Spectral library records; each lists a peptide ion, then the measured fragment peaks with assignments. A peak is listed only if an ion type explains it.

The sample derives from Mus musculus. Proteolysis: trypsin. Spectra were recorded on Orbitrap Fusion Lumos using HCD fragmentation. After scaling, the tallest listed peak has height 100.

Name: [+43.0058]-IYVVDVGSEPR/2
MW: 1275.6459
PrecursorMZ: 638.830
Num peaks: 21
129.102 36 a1
136.076 53 imm(Y)
157.097 26 b1
175.120 3 y1
235.143 10 int YV-CO
255.145 7 y2-NH3
263.139 10 int YV
272.171 49 y2
320.160 100 b2
322.671 4 y6²⁺
391.236 6 a3
419.228 51 b3
477.236 11 int YVVD
488.248 10 y4
518.299 12 b4
545.266 50 y5
644.339 38 y6
759.364 73 y7
858.430 99 y8
957.507 38 y9
1120.555 29 y10
ID confidence: highly likely

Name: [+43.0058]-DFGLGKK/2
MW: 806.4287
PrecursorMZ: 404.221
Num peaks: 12
120.081 100 imm(F)
129.102 56 y1-H2O
130.086 12 y1-NH3
131.045 10 a1
147.113 23 y1
159.040 14 b1
325.205 18 y6²⁺
332.229 23 y3
363.132 6 b3
445.314 14 y4
502.334 73 y5
649.405 21 y6
ID confidence: highly likely

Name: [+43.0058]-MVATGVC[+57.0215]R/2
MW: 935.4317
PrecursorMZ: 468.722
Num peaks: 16
147.058 23 a1
175.053 82 b1
175.119 14 y1
274.122 40 b2
318.122 6 y2-NH3
323.160 4 y6-H2O²⁺
335.151 5 y2
345.161 10 b3
372.696 4 y7-H2O²⁺
434.217 6 y3
491.240 38 y4
592.286 56 y5
645.313 22 y6-H2O
663.323 100 y6
744.377 8 y7-H2O
762.391 38 y7
ID confidence: highly likely